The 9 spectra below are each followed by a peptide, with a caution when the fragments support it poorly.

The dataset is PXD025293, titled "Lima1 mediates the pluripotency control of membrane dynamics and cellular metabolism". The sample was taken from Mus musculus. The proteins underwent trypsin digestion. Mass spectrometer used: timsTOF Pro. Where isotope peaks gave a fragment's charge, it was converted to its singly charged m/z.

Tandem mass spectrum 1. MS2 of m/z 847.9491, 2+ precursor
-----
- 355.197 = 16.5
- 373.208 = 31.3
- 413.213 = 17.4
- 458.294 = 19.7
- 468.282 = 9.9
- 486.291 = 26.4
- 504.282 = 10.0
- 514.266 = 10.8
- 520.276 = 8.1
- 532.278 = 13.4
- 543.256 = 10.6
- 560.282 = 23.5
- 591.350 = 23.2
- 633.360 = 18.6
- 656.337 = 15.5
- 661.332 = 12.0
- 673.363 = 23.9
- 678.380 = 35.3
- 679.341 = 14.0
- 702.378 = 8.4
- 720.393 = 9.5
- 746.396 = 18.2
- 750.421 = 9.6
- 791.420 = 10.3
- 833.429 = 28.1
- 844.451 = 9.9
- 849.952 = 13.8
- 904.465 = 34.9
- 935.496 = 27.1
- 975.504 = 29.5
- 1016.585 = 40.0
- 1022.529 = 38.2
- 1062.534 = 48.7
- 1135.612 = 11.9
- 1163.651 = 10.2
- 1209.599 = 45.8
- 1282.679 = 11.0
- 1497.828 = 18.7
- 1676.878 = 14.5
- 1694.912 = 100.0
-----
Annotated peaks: 746.396 is y6, 833.429 is y7, 904.465 is y8, 975.504 is y9, 1062.534 is y10, 1209.599 is y11, 373.208 is b4, 486.291 is b5, 633.360 is b6, 720.393 is b7, 355.197 is b4-H2O, 468.282 is b5-H2O, 702.378 is b7-H2O, 844.451 is b9-H2O, 458.294 is a5
Potential peptides:
- LTSALFSAASGWLGWK: probable, 90%
From protein: Rab3 GTPase-activating protein non-catalytic subunit (Rab3gap2, Q8BMG7); Protein's organism: Mus musculus; Stretches of unproven order: L1-A4, G11-K16

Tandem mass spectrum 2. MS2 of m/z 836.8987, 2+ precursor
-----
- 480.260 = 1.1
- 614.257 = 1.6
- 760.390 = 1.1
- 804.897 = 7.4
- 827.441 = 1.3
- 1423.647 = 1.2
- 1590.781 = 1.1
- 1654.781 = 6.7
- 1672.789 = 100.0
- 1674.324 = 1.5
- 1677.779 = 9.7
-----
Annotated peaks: 760.390 is y7, 614.257 is b5, 804.897 is p-CH4SO 2+, 1672.789 is p
Potential peptides:
- HLTM(+15.99)DDLATALEGNR: uncertain, 60%

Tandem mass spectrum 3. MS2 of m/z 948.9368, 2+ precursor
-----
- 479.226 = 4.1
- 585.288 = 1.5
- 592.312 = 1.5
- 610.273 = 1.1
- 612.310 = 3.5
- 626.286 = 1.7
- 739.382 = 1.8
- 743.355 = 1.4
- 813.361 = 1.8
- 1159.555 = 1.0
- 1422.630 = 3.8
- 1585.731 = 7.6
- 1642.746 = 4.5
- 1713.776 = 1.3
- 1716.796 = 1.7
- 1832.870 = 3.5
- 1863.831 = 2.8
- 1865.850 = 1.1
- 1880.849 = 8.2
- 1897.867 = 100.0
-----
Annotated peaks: 1422.630 is y12, 612.310 is b5, 743.355 is b6
Potential peptides:
- VEFVHMLNATM(+15.99)C(+57.02)ATTR: uncertain, 55%

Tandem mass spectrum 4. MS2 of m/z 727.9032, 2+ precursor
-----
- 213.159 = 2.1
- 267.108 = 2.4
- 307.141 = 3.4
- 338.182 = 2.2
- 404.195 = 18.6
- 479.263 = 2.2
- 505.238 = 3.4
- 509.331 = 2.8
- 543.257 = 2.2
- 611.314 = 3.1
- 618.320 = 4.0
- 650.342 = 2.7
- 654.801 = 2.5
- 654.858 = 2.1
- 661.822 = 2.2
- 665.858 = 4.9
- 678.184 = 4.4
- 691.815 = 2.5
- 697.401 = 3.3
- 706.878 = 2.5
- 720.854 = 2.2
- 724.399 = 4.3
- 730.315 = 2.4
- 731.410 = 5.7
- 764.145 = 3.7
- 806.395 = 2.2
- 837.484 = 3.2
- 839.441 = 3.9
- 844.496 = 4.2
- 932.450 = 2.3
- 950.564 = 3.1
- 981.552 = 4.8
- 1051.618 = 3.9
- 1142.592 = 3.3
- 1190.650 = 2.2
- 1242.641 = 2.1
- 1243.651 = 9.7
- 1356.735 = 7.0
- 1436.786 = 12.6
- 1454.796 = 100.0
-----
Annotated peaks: 307.141 is y2, 404.195 is y3, 505.238 is y4, 618.320 is y5, 731.410 is y6, 844.496 is y7, 981.552 is y8, 1242.641 is y11, 213.159 is b2, 611.314 is b6, 724.399 is b7, 837.484 is b8, 950.564 is b9, 1051.618 is b10, 654.858 is b12 2+, 1454.796 is p, 338.182 is internal-SHL
Potential peptides:
- VLSSSHLLLTPC(+57.02)K: secure, 99%
From protein: Protein misato homolog 1 (Msto1, Q2YDW2); Protein's organism: Mus musculus; Stretches of unproven order: V1-L2

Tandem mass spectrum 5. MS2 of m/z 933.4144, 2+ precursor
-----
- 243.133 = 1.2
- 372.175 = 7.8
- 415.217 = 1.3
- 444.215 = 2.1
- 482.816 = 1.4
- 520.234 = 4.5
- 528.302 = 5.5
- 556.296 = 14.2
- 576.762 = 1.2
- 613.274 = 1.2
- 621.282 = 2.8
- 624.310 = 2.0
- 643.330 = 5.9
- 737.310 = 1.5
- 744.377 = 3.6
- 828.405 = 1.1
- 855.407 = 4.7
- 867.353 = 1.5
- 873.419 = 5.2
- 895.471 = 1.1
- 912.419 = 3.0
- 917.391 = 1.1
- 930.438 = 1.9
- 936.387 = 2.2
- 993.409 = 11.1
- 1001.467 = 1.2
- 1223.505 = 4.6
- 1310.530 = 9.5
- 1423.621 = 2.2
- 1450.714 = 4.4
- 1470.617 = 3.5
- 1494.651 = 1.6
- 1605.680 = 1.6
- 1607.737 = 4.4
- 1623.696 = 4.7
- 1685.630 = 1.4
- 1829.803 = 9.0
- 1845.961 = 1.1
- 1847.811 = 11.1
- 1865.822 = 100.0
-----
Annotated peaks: 520.234 is y5, 621.282 is y6, 936.387 is y9, 993.409 is y10, 1223.505 is y12, 1310.530 is y13, 1423.621 is y14, 1494.651 is y15, 1623.696 is y16, 243.133 is b2, 372.175 is b3, 556.296 is b5, 643.330 is b6, 744.377 is b7, 873.419 is b8, 930.438 is b9, 1001.467 is b10, 1605.680 is y16-H2O, 855.407 is b8-H2O, 912.419 is b9-H2O, 528.302 is a5, 1865.822 is p
Potential peptides:
- LEEALSTEGAEDTGNSDK: secure, 99%
From protein: Protein phosphatase 1G (Ppm1g, Q61074); Protein's organism: Mus musculus; Stretches of unproven order: L1-E2, E11-D12, G14-K18

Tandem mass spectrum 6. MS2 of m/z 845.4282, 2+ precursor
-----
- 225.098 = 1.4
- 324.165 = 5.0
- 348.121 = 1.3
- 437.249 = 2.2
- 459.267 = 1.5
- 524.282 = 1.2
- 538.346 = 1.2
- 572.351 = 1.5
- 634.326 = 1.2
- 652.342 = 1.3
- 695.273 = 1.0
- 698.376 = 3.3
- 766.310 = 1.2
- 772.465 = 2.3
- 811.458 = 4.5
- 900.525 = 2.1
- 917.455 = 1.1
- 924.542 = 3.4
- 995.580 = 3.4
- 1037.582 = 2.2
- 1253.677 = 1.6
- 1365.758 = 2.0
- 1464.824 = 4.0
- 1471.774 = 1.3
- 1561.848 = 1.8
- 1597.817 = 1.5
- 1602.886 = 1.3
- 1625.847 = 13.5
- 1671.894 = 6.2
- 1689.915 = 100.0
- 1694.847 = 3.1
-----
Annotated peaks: 538.346 is y4, 698.376 is y5, 811.458 is y6, 924.542 is y7, 995.580 is y8, 1471.774 is y12, 348.121 is b3, 695.273 is b6, 766.310 is b7
Potential peptides:
- M(+15.99)AESM(+15.99)LAILC(+57.02)HILR: probable, 90%
From protein: E3 ubiquitin-protein ligase HUWE1 (Huwe1, Q7TMY8); Protein's organism: Mus musculus; Stretches of unproven order: M1-A2, S4-L6, H11-R14

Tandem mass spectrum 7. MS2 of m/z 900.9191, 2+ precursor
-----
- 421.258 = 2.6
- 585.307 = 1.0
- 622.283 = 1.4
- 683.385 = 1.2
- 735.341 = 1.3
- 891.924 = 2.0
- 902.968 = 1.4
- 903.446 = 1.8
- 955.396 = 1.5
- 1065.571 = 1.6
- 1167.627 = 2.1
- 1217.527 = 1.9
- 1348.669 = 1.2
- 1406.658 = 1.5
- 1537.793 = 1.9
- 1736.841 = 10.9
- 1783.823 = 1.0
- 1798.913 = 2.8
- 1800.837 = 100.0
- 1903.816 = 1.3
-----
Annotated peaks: 955.396 is y9, 1217.527 is y11, 421.258 is b4, 683.385 is b6, 891.924 is p-H2O 2+, 1800.837 is p
Potential peptides:
- HGLLYVYGGM(+15.99)FEAGDR: probable, 90%
From protein: Kelch domain-containing protein 4 (Klhdc4, Q921I2); Protein's organism: Mus musculus; Stretches of unproven order: H1-L4, G8-R16

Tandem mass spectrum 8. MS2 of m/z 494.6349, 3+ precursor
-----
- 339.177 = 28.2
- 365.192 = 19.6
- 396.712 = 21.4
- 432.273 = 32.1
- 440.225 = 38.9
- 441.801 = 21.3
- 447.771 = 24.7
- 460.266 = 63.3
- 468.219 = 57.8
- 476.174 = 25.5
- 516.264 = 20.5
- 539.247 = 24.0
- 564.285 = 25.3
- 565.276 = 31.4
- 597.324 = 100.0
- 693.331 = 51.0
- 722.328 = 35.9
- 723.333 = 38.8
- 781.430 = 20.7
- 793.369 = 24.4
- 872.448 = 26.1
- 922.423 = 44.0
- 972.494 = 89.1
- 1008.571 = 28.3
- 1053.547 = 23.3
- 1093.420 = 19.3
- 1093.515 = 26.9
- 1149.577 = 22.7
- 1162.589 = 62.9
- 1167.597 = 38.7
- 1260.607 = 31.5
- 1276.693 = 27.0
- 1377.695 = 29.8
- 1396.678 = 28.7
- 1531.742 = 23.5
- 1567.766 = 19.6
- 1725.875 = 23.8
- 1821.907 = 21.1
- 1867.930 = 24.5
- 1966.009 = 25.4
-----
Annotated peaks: 460.266 is b4, 597.324 is b5, 447.771 is b8 2+, 1008.571 is b9, 432.273 is a4
Potential peptides:
- RGFVHLLANILTK: probable, 90%
From protein: F-box only protein 5 (Fbxo5, Q7TSG3); Protein's organism: Mus musculus; Stretches of unproven order: R1-V4, L6-A8, I10-K13

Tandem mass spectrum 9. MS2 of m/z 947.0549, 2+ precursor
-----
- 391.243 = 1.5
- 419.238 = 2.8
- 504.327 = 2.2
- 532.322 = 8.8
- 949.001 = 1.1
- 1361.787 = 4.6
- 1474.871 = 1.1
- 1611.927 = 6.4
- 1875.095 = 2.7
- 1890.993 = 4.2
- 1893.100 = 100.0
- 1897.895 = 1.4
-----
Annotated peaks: 1361.787 is y12, 1474.871 is y13, 1611.927 is y14, 419.238 is b4, 532.322 is b5, 391.243 is a4, 504.327 is a5, 1893.100 is p
Potential peptides:
- APIHLPEHVTVQVVVVR: uncertain, 60%